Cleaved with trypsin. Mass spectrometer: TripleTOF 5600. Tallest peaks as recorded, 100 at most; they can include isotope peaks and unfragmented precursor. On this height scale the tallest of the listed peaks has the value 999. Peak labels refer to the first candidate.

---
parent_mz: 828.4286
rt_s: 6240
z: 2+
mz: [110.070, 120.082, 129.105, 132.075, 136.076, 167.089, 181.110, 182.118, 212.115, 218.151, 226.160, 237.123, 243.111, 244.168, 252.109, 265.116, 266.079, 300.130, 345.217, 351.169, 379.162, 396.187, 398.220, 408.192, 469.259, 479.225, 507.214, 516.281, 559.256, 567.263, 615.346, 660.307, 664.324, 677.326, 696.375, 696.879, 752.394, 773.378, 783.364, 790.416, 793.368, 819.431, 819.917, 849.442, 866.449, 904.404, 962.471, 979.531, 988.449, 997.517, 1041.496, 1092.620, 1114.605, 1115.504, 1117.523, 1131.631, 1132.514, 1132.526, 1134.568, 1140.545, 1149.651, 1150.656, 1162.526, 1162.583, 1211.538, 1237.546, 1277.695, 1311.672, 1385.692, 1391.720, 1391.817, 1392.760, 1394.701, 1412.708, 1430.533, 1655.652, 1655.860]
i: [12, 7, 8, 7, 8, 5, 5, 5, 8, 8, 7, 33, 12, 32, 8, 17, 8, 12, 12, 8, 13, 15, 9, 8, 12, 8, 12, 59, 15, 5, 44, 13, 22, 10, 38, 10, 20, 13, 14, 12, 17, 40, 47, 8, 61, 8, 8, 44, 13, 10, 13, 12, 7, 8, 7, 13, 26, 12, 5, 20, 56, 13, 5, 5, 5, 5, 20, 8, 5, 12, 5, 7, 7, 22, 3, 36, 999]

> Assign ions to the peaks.
Imm-H	110.070
Imm-Y	136.076
a2	237.123
y2	244.168
b2	265.116
int. NQG	300.130
y3	345.217
a3	351.169
b3	379.162
a4	479.225
b4	507.214
y6	516.281
y7	615.346
b6-NH3	660.307
b6	677.326
y14++	696.375
y14++ iso1	696.879
y8	752.394
b7-NH3	773.378
b7	790.416
precursor-H2O++	819.431
precursor-NH3++	819.917
y9	866.449
y10	979.531
b9	1041.496
y11	1092.620
y12-H2O	1131.631
y12	1149.651
y12 iso1	1150.656
y13	1277.695
y14	1391.720
b14-H2O	1394.701
b14	1412.708
precursor	1655.860

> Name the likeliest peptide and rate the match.
TYNQGLINHVGGGTPK
Confidence: confident, 99%

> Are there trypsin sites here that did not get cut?
There are none.

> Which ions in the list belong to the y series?
y2, y3, y6, y7, y8, y9, y10, y11, y12, y13 and y14.

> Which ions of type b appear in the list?
b2, b3, b4, b6, b7, b9 and b14.

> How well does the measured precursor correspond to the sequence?
The m/z calculates to 828.4286, so the error is 0.0 ppm.